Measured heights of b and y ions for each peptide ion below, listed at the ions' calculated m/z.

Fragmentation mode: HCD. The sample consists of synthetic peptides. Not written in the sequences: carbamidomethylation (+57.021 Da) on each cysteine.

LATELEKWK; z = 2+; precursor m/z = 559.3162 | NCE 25
(147.113 10%) [y1]
(185.128 36%) [b2]
(286.176 9%) [b3]
(333.192 10%) [y2]
(415.219 7%) [b4]
(416.732 3%) [y6++]
(461.287 13%) [y3]
(467.256 100%) [y7++]
(502.774 51%) [y8++]
(528.303 4%) [b5]
(590.330 16%) [y4]
(657.345 5%) [b6]
(703.414 26%) [y5]
(785.440 2%) [b7]
(832.456 25%) [y6]
(933.504 80%) [y7]
(971.520 10%) [b8]
(1004.541 20%) [y8]

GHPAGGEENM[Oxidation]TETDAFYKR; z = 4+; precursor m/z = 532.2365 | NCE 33
(175.119 36%) [y1]
(195.088 100%) [b2]
(239.114 5%) [b6++]
(303.214 11%) [y2]
(307.176 4%) [y4++]
(342.695 22%) [y5++]
(363.178 6%) [b4]
(400.208 6%) [y6++]
(420.199 7%) [b5]
(425.178 4%) [b9++]
(450.732 38%) [y7++]
(466.277 38%) [y3]
(477.220 24%) [b6]
(515.254 25%) [y8++]
(565.777 40%) [y9++]
(606.263 36%) [b7]
(613.346 25%) [y4]
(639.295 13%) [y10++]
(684.383 36%) [y5]
(696.317 4%) [y11++]
(735.306 16%) [b8]
(799.410 26%) [y6]
(900.457 44%) [y7]
(1029.500 16%) [y8]
(1130.548 5%) [y9]

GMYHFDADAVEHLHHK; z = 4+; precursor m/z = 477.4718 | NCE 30
(147.113 46%) [y1]
(189.069 28%) [b2]
(284.172 52%) [y2]
(336.190 21%) [y5++]
(400.712 15%) [y6++]
(421.231 37%) [y3]
(450.246 30%) [y7++]
(485.764 47%) [y8++]
(489.191 5%) [b4]
(519.252 82%) [y13+++]
(543.278 39%) [y9++]
(573.606 91%) [y14+++]
(578.797 33%) [y10++]
(617.286 5%) [y15+++]
(636.310 30%) [y11++]
(671.374 30%) [y5]
(709.844 100%) [y12++]
(751.287 23%) [b6]
(778.374 4%) [y13++]
(800.416 38%) [y6]
(822.324 19%) [b7]
(899.485 10%) [y7]
(937.351 4%) [b8]
(970.522 4%) [y8]
(1156.586 3%) [y10]

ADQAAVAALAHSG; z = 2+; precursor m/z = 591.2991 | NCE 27
(163.071 3%) [y2]
(187.071 17%) [b2]
(300.130 37%) [y3]
(315.130 63%) [b3]
(363.201 1%) [y8++]
(371.167 27%) [y4]
(386.167 52%) [b4]
(457.204 46%) [b5]
(484.251 25%) [y5]
(498.267 10%) [y11++]
(510.267 1%) [b11++]
(555.289 44%) [y6]
(556.273 31%) [b6]
(626.326 100%) [y7]
(698.347 6%) [b8]
(725.394 74%) [y8]
(796.431 71%) [y9]
(811.431 3%) [b9]
(867.468 38%) [y10]
(995.527 3%) [y11]

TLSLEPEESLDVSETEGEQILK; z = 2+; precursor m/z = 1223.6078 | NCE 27
(147.113 5%) [y1]
(215.139 12%) [b2]
(260.197 8%) [y2]
(302.171 17%) [b3]
(373.281 5%) [y3]
(415.255 8%) [b4]
(501.340 7%) [y4]
(544.298 28%) [b5]
(630.382 2%) [y5]
(641.350 1%) [b6]
(687.404 13%) [y6]
(816.446 7%) [y7]
(899.436 8%) [b8]
(917.494 14%) [y8]
(951.963 100%) [y17++]
(986.468 6%) [b9]
(1016.484 9%) [y18++]
(1046.536 10%) [y9]
(1073.026 2%) [y19++]
(1099.552 5%) [b10]
(1116.542 8%) [y20++]
(1133.568 59%) [y10]
(1214.579 17%) [b11]
(1232.637 18%) [y11]
(1313.647 7%) [b12]
(1347.664 31%) [y12]
(1400.679 1%) [b13]
(1460.748 12%) [y13]
(1529.722 2%) [b14]
(1547.780 23%) [y14]
(1676.823 9%) [y15]
(1805.865 3%) [y16]
(1902.918 78%) [y17]

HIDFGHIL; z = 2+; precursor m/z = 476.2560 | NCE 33
(132.102 2%) [y1]
(245.186 13%) [y2]
(251.150 35%) [b2]
(354.167 86%) [b6++]
(366.177 13%) [b3]
(382.245 6%) [y3]
(410.709 4%) [b7++]
(439.266 3%) [y4]
(513.246 5%) [b4]
(570.267 100%) [b5]
(586.335 4%) [y5]
(701.362 9%) [y6]
(707.326 40%) [b6]
(814.446 4%) [y7]

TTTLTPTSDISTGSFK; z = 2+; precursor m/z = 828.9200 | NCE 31
(147.113 1%) [y1]
(203.103 7%) [b2]
(294.181 2%) [y2]
(304.150 8%) [b3]
(381.213 6%) [y3]
(417.234 4%) [b4]
(438.235 7%) [y4]
(518.282 7%) [b5]
(539.282 6%) [y5]
(570.283 12%) [y11++]
(620.806 6%) [y12++]
(626.314 15%) [y6]
(739.398 6%) [y7]
(854.425 4%) [y8]
(941.457 8%) [y9]
(1042.505 8%) [y10]
(1139.558 100%) [y11]
(1240.606 25%) [y12]
(1353.690 6%) [y13]
(1454.737 3%) [y14]

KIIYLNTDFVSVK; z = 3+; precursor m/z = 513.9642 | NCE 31
(147.113 100%) [y1]
(242.186 16%) [b2]
(246.181 16%) [y2]
(290.179 10%) [y5++]
(333.213 74%) [y3]
(355.270 44%) [b3]
(398.216 6%) [y7++]
(432.282 63%) [y4]
(518.334 100%) [b4]
(579.350 97%) [y5]
(631.418 55%) [b5]
(694.377 69%) [y6]
(697.390 8%) [b12++]
(706.395 15%) [y12++]
(745.461 23%) [b6]
(795.425 42%) [y7]
(909.468 24%) [y8]
(961.535 8%) [b8]

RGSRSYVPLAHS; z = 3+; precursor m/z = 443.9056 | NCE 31
(106.050 1%) [y1]
(229.135 2%) [b4++]
(243.109 14%) [y2]
(262.645 1%) [y5++]
(272.651 1%) [b5++]
(314.146 2%) [y3]
(354.183 1%) [b6++]
(403.717 11%) [b7++]
(452.243 5%) [b8++]
(508.785 37%) [b9++]
(524.283 3%) [y5]
(544.295 100%) [b5]

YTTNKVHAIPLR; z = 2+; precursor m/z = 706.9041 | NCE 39
(175.119 32%) [y1]
(265.118 12%) [b2]
(288.203 2%) [y2]
(353.722 12%) [y6++]
(385.256 52%) [y3]
(403.256 2%) [y7++]
(467.303 5%) [y8++]
(480.209 2%) [b4]
(498.340 16%) [y4]
(524.325 2%) [y9++]
(569.377 40%) [y5]
(574.849 2%) [y10++]
(608.304 1%) [b5]
(625.372 2%) [y11++]
(706.436 100%) [y6]
(805.504 47%) [y7]
(915.468 1%) [b8]
(933.599 13%) [y8]
(1028.552 1%) [b9]
(1047.642 10%) [y9]
(1148.690 12%) [y10]
(1249.738 2%) [y11]

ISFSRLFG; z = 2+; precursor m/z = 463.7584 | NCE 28
(201.123 20%) [b2]
(223.108 4%) [y2]
(363.700 3%) [y6++]
(492.293 2%) [y4]
(579.325 20%) [y5]
(591.325 4%) [b5]
(704.409 6%) [b6]
(726.393 74%) [y6]
(813.425 100%) [y7]